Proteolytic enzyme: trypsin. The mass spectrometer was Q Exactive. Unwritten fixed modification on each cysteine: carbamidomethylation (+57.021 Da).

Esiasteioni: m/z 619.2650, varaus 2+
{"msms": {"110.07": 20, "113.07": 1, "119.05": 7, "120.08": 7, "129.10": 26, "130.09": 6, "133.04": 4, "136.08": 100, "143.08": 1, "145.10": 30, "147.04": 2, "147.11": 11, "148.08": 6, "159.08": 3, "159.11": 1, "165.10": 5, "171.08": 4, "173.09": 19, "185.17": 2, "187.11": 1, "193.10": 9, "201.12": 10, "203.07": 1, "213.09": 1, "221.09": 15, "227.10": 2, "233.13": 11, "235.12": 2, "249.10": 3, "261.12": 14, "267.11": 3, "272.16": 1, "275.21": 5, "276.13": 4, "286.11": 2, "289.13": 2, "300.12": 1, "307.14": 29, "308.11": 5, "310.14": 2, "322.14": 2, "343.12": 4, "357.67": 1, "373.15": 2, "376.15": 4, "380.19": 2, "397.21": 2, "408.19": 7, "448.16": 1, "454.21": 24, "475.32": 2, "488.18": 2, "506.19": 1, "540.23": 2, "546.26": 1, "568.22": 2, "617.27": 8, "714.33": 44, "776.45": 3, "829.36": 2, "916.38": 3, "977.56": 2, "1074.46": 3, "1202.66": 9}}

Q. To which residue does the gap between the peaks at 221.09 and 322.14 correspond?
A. That is a gap of 101.05, so it matches threonine (T) (residue mass 101.05).

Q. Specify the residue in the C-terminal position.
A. Lysine, written K.

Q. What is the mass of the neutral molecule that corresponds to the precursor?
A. Subtract 1.00728 from the m/z and multiply the result by 2: 1236.515 Da.

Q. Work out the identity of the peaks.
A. 147.11 = y1, 307.14 = y2, 454.21 = y3, 617.27 = y4, 714.33 = y5, 357.67 = y5 2+, 829.36 = y6, 916.38 = y7, 1074.46 = y9, 221.09 = b2, 322.14 = b3, 129.10 = y1-H2O, 130.09 = y1-NH3, 289.13 = y2-H2O, 506.19 = b5-H2O, 193.10 = a2, 159.08 = internal GT, 203.07 = internal SD, 213.09 = internal DP, 233.13 = internal PY-CO, 261.12 = internal PY, 300.12 = internal SDP, 308.11 = internal FC, 376.15 = internal DPY, 408.19 = internal PYF, 568.22 = internal PYFC, 120.08 = imm F, 133.04 = imm C(cam), 136.08 = imm Y

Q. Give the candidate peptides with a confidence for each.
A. YGTSDPYFCK - 99%
Further peaks fit a co-eluting peptide: TAVIEHPETVSVDSLKK (3+), giving 173.09 = b2, 272.16 = b3, 275.21 = y2, 475.32 = y4, 776.45 = y7, 1202.66 = y11